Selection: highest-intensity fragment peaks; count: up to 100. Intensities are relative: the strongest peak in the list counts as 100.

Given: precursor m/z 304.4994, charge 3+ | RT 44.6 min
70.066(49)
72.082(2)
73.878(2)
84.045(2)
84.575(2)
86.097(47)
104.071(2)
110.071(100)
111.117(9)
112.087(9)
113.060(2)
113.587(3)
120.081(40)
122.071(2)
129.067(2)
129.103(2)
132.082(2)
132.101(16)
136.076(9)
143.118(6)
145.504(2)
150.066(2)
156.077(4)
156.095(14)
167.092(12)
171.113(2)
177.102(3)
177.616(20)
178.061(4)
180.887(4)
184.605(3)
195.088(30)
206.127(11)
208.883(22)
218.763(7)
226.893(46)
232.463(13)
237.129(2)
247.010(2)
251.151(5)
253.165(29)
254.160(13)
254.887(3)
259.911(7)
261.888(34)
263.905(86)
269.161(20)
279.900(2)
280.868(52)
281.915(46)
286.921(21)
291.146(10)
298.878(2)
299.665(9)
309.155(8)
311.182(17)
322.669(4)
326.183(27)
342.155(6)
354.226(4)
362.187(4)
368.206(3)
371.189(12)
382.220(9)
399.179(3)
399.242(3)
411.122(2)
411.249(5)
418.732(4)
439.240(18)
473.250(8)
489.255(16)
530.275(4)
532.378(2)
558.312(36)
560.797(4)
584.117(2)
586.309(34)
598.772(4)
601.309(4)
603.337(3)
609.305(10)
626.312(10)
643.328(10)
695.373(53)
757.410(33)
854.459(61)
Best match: GPRAGFGHL
Assignment confidence: confident, 99%
Monoisotopic mass: 910.4773 Da | Error: -1.1 ppm | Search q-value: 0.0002 | Taxon: Homo sapiens | Order not fixed by the main ion series: none
Fragment annotation: 70.066 -> Imm-P, 86.097 -> Imm-L/I, 110.071 -> Imm-H, 112.087 -> Imm-R-NH3, 120.081 -> Imm-F, 129.067 -> AG internal, 132.101 -> y(1), 156.095 -> b(3)²⁺, 167.092 -> GH-CO internal, 195.088 -> GH internal, 237.129 -> y(4)²⁺, 251.151 -> y(2)-H2O, 254.160 -> PR internal, 269.161 -> y(2), 311.182 -> b(3), 326.183 -> y(3), 342.155 -> FGH internal, 354.226 -> a(4), 382.220 -> b(4), 399.179 -> GFGH internal, 411.249 -> a(5), 439.240 -> b(5), 473.250 -> y(4), 530.275 -> y(5), 558.312 -> a(6), 586.309 -> b(6), 601.309 -> y(6), 626.312 -> b(7)-NH3, 643.328 -> b(7), 757.410 -> y(7), 854.459 -> y(8)

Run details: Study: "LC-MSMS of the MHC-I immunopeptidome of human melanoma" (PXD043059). The sample was prepared from Homo sapiens. Recorded for this sample: extract: MHC class I immunoprecipitated peptides. Digestion protocol: none (no protease). The mass spectrometer used for acquisition was orbitrap.